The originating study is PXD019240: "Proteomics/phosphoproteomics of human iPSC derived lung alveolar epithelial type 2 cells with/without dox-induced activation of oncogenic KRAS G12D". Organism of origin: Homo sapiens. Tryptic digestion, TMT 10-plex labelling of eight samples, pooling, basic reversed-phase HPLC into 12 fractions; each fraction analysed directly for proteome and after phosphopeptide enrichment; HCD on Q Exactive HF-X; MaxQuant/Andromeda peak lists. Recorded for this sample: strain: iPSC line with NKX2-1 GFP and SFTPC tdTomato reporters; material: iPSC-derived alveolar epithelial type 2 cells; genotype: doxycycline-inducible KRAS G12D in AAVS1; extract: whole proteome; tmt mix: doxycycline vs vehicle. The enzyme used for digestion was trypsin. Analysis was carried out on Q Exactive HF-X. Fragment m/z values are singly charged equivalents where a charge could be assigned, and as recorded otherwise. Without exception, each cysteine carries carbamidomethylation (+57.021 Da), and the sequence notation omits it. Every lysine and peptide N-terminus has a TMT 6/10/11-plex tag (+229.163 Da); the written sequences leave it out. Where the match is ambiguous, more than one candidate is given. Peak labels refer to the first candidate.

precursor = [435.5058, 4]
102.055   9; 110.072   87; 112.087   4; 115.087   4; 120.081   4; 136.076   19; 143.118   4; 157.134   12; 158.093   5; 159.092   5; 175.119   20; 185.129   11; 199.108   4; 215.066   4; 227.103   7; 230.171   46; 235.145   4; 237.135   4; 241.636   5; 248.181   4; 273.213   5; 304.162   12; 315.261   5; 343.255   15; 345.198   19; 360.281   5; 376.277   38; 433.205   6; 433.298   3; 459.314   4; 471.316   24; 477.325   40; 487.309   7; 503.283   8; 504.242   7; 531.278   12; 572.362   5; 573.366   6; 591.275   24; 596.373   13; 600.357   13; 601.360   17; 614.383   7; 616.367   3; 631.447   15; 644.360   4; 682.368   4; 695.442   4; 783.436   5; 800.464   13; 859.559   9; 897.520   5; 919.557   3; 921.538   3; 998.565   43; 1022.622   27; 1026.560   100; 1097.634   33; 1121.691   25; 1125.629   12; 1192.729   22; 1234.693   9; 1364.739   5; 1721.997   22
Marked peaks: 376.277 y1, 477.325 y2, 614.383 y3, 345.198 b1, 531.278 b2, 644.360 b3, 800.464 b4, 897.520 b5, 1026.560 b6, 1125.629 b7, 682.368 b9^2, 459.314 y2-H2O, 596.373 y3-H2O, 695.442 y4-H2O, 921.538 y6-H2O, 783.436 b4-NH3, 503.283 a2, 616.367 a3, 998.565 a6, 1097.634 a7, 199.108 int. PE-CO, 227.103 int. PE, 237.135 int. VH, 102.055 imm E, 110.072 imm H, 112.087 imm R-NH3, 159.092 imm W, 230.171 whole tag
Peptide call: DWLRPEVHTK - secure, 99%
Modified residues: only the fixed ones | Molecular formula: C74[13C]8H129N19[15N]2O20 | Precursor error: +0.5 ppm | Cleavages seen: 9 of 9 | Source protein: Zinc finger protein 444 (ZNF444, Q8N0Y2) | Protein positions: 47-56 | Observed mass: 1737.994 Da | Order not shown by the fragments: none